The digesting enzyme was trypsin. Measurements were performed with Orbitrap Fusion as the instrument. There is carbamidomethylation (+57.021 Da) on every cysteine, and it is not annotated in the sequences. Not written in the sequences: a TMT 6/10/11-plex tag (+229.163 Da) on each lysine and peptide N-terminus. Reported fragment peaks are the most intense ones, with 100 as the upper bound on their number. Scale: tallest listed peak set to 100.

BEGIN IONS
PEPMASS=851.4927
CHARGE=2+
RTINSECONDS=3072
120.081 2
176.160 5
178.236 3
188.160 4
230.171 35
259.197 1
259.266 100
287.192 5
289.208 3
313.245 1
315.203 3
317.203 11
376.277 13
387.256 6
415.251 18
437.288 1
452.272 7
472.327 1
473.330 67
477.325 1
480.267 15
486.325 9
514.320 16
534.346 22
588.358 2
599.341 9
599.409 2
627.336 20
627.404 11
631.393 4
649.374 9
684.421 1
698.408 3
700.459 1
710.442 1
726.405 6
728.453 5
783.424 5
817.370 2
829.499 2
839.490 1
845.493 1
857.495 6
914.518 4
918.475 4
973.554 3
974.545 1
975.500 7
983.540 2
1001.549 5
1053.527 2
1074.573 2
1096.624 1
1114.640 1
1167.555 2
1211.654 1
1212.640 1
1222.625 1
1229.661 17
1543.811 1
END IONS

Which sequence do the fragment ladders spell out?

The precursor appears at m/z 851.4927 with charge 2+; its neutral mass is 1700.971 Da.

y series, read from the C-terminus, beginning at water plus a proton (19.018):
y1 376.277: +357.259 = K(+229.16)
y2 473.330: +97.053 = P
y3 588.358: +115.028 = D
y 845.493: +257.135 = a gap that could be A + W, or R + T
y 974.545: +129.052 = E
Gap between the last y ion and the whole peptide (MH+): 727.43 = a gap, not read here

We read the b series from the N-terminus, starting from a proton (1.007):
b1 287.192: +286.185 = G with the terminal +229.16
b2 415.251: +128.059 = Q
b3 514.320: +99.069 = V
b4 627.404: +113.084 = L/I
b5 728.453: +101.049 = T
b6 857.495: +129.042 = E
b7 914.518: +57.023 = G
b8 1001.549: +87.031 = S
b9 1114.640: +113.091 = L/I
b10 1229.661: +115.021 = D
Difference between MH+ less water and the last b ion: 454.31 = a gap that could be K(+229.16) + P

It matches GQVLTEGSIDPK, which is 1700.971 Da by calculation. Note that the steps do not separate L from I.

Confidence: high
Peaks accounted for:
376.277: y1+
473.330: y2+
588.358: y3+
845.493: y6+
974.545: y7+
287.192: b1+
415.251: b2+
514.320: b3+
627.404: b4+
728.453: b5+
857.495: b6+
914.518: b7+
1001.549: b8+
1114.640: b9+
1229.661: b10+
684.421: y4-NH3+
710.442: b5-H2O+
839.490: b6-H2O+
983.540: b8-H2O+
1096.624: b9-H2O+
1211.654: b10-H2O+
1212.640: b10-NH3+
259.197: a1+
387.256: a2+
486.325: a3+
599.409: a4+
700.459: a5+
829.499: a6+
973.554: a8+
230.171: intact tag